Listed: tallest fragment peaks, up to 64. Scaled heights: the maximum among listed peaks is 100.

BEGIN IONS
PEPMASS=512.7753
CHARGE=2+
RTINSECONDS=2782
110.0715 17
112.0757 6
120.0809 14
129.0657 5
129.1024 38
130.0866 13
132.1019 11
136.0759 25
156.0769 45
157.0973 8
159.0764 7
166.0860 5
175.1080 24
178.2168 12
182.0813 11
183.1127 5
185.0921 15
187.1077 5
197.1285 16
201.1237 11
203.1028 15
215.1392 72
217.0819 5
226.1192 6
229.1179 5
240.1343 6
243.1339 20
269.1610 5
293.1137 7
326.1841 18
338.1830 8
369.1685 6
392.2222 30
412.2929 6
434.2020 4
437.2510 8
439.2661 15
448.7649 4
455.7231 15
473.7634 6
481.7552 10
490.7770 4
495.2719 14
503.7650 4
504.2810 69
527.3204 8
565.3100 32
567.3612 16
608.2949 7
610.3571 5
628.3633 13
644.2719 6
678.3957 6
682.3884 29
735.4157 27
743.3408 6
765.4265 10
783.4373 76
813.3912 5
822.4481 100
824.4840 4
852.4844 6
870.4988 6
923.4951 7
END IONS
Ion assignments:
  182.0813 y1
  338.1830 y2
  437.2510 y3
  565.3100 y4
  678.3957 y5
  735.4157 y6
  822.4481 y7
  923.4951 y8
  203.1028 b2
  185.0921 b2-H2O
  175.1080 a2
  503.7650 parent-H2O^2+
  136.0759 Imm-Y
Best candidate: TTSGIQVRY [99%]
Elemental formula: C44H73N13O15; Mass error: +1.1 ppm; Cleavages seen: 8 of 8

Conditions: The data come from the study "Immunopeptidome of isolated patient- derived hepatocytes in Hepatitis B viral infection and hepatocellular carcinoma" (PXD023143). This sample is of Homo sapiens origin. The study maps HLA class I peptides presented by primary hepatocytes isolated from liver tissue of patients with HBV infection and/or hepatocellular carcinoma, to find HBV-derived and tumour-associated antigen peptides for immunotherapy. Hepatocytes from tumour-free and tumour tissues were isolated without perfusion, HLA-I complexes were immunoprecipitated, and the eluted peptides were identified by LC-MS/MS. The sample: extract: HLA-I bound peptides (immunoprecipitation). The workflow contained no protease digestion step. MS2 spectra: HCD, acquired on Orbitrap Fusion Lumos.